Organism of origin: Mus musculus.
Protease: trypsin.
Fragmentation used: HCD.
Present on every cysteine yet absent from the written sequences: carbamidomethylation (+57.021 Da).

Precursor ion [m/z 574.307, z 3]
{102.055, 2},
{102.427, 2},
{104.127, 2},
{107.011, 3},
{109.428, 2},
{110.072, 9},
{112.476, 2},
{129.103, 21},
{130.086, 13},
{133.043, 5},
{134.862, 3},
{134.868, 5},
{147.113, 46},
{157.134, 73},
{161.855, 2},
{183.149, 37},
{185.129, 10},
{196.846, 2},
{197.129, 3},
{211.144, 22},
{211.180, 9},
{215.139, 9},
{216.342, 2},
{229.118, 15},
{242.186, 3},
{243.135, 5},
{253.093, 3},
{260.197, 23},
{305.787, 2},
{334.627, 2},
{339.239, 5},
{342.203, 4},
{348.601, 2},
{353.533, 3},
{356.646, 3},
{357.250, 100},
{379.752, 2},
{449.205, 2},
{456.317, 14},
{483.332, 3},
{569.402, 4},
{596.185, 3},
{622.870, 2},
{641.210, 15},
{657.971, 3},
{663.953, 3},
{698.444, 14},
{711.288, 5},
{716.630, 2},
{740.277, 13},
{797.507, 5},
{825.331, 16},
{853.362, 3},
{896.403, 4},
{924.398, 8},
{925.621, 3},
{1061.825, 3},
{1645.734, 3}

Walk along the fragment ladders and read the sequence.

In neutral form, the 3+ precursor at m/z 574.307 has a mass of 1719.899 Da.

From the C-terminus, the y series, with water plus one proton (19.018) as its origin:
y1 147.113: +128.095 = K
y2 260.197: +113.084 = L/I
y3 357.250: +97.053 = P
y4 456.317: +99.067 = V
y5 569.402: +113.085 = L/I
y6 698.444: +129.042 = E
y7 797.507: +99.063 = V
Step from the last y ion to MH+: 923.40 = a gap, not read here

The b series goes from the N-terminus, and its starting value is a proton (1.007):
b2 185.129: +184.122 = a gap that may be A + L/I (this step gives no order)
b? 711.288: +526.159 = a gap, not read here
b? 825.331: +114.043 = N
b? 924.398: +99.067 = V

That gives <184.122><526.159>NVVELVPLK; these steps do not settle the rest. Each L may be isoleucine.

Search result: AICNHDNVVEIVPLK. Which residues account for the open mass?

184.122: AI, 184.121 by calculation
526.159: C(cam)NHD, 526.159 by calculation
The whole peptide comes to 1719.898 Da, against 1719.899 measured.

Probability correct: 99%
Matched peaks: 102.055 is Imm-E, 110.072 is Imm-H, 129.103 is y1-H2O, 130.086 is y1-NH3, 133.043 is Imm-C(cam), 147.113 is y1, 157.134 is a2, 183.149 is int PL-CO, 185.129 is b2, 197.129 is int VP, 211.144 is int PL, 215.139 is int EI-CO, 229.118 is int VE, 242.186 is y2-H2O, 243.135 is int EI, 253.093 is int HD, 260.197 is y2, 339.239 is y3-H2O, 342.203 is int VEI, 357.250 is y3, 456.317 is y4, 569.402 is y5, 698.444 is y6, 711.288 is b6, 797.507 is y7, 825.331 is b7, 896.403 is a8, 924.398 is b8